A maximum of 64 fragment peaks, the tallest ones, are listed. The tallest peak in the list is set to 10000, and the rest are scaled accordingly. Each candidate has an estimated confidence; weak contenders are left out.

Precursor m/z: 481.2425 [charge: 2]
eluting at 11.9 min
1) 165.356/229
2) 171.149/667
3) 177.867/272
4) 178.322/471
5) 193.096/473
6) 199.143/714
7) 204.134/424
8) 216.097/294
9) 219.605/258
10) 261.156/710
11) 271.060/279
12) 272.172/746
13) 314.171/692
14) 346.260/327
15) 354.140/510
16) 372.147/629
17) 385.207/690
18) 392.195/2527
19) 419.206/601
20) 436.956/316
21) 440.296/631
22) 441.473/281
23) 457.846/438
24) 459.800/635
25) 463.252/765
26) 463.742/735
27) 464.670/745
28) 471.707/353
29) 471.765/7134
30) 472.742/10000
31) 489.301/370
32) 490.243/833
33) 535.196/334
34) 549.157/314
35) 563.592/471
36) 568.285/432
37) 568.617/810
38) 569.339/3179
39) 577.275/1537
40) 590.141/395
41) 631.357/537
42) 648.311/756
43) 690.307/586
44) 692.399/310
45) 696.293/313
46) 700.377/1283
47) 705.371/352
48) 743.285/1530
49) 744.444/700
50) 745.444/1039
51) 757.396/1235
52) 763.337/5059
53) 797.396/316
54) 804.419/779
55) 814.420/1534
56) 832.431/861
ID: VVDASAM(+15.99)PR, secure
Chemical formula: C39H68N12O14S
Mass error: +0.6 ppm
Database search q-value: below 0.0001
Protein: Oxygen-dependent choline dehydrogenase (betA, P60336)
Position in protein: 507-515
Species: Staphylococcus aureus
Observed mass: 960.470 Da
Residues the ladder does not order: P8-R9
Marked peaks: 272.172 y2; 419.206 y3; 490.243 y4; 577.275 y5; 648.311 y6; 763.337 y7; 199.143 b2; 314.171 b3; 385.207 b4; 690.307 b7; 171.149 a2

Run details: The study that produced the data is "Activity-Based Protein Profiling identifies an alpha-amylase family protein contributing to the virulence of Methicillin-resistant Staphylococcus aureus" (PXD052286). The sample originates from Staphylococcus aureus. Activity-based protein profiling was used to find active retaining glycosidases in methicillin-resistant Staphylococcus aureus as possible drug targets. Live USA300 JE2 cells were labelled with a cocktail of three biotinylated glycosidase probes or with DMSO vehicle, in three biological replicates, and the probe-bound proteins were enriched on streptavidin and identified by LC-MS/MS. Candidate enzymes were then tested by CRISPRi silencing for growth, biofilm formation and virulence. Recorded for this sample: strain: USA300 JE2; material: cells; medium: tryptic soy agar with 100 mM MgCl2; time: 24 h growth; extract: streptavidin enrichment of probe-labelled proteins. The digestion used trypsin. Fragmentation was carried out by CID, with LTQ Orbitrap as the instrument.